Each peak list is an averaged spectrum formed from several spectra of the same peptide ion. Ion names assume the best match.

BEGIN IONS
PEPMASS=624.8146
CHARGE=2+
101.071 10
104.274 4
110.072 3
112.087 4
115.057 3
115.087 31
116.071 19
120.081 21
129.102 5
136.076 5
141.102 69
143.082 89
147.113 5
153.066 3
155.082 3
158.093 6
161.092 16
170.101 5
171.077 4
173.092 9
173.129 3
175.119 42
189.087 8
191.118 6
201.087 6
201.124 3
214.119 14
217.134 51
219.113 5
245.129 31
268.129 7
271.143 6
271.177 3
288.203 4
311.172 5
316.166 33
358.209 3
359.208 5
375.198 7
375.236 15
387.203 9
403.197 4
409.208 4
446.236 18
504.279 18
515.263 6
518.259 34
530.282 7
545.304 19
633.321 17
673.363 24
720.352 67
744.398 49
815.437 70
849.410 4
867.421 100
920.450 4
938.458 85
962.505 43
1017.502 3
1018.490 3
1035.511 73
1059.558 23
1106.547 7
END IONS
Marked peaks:
- y1 +R, 175.119
- y2 +I, 288.203
- y3 +S, 375.236
- y4 +E, 504.279
- y5 +E, 633.321
- y6 +S, 720.352
- y7 +F, 867.421
- y8 +A, 938.458
- y9 +P, 1035.511
- y9(2+), 518.259
- y10 +A, 1106.547
- b2 +AA, 143.082
- b3 +A, 214.119
- b4 +P, 311.172
- y1-17, 158.093
- y2-17, 271.177
- y3-17, 358.209
- y7-18, 849.410
- y8-18, 920.450
- y9-18, 1017.502
- y9-17, 1018.490
- a2, 115.087
- internal SI-28, 173.129
- internal AF-28, 191.118
- internal SI, 201.124
- internal AF, 219.113
- internal PAF, 316.166
- internal APAF, 387.203
- internal PAFS, 403.197
- immonium R-17, 112.087
- immonium F, 120.081
Best hit: AAAPAFSEESIR (secure, 99%)
Modifications: none; Formula: C54H85N15O19; Monoisotopic mass: 1247.6146 Da; Bond coverage: 10 of 11; Protein match: Acetolactate synthase isozyme 1 large subunit (ilvB, P08142); Residues: 191-202; Protein's organism: Escherichia coli; Order not fixed by the main ion series: none

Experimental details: Source species: Escherichia coli. Note that fragmentation was by HCD.